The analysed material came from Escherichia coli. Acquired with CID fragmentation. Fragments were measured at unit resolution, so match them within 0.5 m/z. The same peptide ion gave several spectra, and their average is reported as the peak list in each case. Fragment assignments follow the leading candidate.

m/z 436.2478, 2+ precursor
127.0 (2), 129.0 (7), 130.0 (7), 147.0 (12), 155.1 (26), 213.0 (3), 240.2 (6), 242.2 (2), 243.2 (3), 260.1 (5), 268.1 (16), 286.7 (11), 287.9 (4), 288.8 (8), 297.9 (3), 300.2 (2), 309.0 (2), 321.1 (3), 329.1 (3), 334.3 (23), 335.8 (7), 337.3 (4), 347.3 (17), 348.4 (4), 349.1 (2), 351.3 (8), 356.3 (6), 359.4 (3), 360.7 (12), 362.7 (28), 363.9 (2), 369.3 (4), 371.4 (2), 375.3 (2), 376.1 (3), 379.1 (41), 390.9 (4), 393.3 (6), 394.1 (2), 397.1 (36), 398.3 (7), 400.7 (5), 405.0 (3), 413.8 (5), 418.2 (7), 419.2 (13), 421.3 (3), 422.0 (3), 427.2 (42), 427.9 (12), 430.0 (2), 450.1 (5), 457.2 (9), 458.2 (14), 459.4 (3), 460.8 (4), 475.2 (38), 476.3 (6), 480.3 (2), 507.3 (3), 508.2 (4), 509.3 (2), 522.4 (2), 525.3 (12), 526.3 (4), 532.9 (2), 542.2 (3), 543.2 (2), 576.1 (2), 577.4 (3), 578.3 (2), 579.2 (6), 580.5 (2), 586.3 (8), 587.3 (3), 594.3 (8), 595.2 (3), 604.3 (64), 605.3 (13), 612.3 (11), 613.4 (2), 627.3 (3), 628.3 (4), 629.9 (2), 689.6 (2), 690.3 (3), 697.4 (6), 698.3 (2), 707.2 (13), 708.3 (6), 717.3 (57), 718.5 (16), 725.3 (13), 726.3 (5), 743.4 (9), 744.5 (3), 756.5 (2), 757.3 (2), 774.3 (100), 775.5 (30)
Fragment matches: 127.0 a2; 129.0 y1-H2O; 147.0 y1; 155.1 b2; 240.2 a3; 260.1 y2; 268.1 b3; 329.1 y3-H2O; 347.3 y3; 379.1 b4-H2O; 397.1 b4; 398.3 b4 13C; 427.2 precursor-H2O^2; 457.2 y4-H2O; 458.2 y4-NH3; 459.4 y4-NH3 13C; 475.2 y4; 476.3 y4 13C; 508.2 b5-NH3; 525.3 b5; 526.3 b5 13C; 586.3 y5-H2O; 594.3 b6-H2O; 604.3 y5; 605.3 y5 13C; 612.3 b6; 613.4 b6 13C; 717.3 y6; 725.3 b7; 726.3 b7 13C; 774.3 y7
Match: PGIEQSLK 99%
Modifications: none | Calculated monoisotopic mass: 870.4811 Da | Matched intensity: 61% | Species: Escherichia coli